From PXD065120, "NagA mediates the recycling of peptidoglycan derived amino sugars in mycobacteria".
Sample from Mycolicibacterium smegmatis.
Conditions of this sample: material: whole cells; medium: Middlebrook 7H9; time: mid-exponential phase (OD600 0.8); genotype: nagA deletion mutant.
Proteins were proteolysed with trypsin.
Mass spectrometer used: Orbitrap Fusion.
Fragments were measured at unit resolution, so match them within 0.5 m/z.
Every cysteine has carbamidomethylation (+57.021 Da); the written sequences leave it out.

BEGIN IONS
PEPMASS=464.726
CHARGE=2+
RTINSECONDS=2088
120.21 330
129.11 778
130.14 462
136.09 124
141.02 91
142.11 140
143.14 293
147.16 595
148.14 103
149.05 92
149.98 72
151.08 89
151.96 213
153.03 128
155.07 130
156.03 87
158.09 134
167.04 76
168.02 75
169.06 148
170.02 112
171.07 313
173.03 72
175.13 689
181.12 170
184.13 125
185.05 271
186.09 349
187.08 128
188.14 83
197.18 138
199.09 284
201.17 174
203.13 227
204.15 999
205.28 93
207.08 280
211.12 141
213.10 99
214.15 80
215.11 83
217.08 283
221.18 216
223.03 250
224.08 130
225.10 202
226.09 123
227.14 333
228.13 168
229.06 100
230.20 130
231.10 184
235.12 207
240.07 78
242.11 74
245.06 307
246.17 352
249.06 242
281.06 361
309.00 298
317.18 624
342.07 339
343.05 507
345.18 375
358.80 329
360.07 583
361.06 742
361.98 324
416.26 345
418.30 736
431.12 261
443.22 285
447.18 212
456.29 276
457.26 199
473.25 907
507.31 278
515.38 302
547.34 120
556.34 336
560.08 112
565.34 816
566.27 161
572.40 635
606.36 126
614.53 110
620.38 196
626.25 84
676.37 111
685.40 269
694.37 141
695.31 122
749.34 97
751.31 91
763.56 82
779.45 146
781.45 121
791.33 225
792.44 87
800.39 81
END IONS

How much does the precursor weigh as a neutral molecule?
927.437 Da, i.e. (m/z − 1.00728) × 2.

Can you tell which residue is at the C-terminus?
Lysine, written K.

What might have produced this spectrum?
* M[Oxidation]SEFTLGK (secure, 99%)

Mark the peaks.
120.21 -> imm(F), 129.11 -> y1-H2O, 147.16 -> y1, 186.09 -> y2-H2O, 204.15 -> y2, 207.08 -> a2, 217.08 -> b2-H2O, 235.12 -> b2, 317.18 -> y3, 418.30 -> y4, 547.34 -> y5-H2O, 565.34 -> y5, 566.27 -> y5 13C, 676.37 -> y6-H2O, 694.37 -> y6, 781.45 -> y7

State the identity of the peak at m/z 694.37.
m/z 694.37, ion y6, the last 6 residues (EFTLGK), charge 1+.

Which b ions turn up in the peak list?
b2.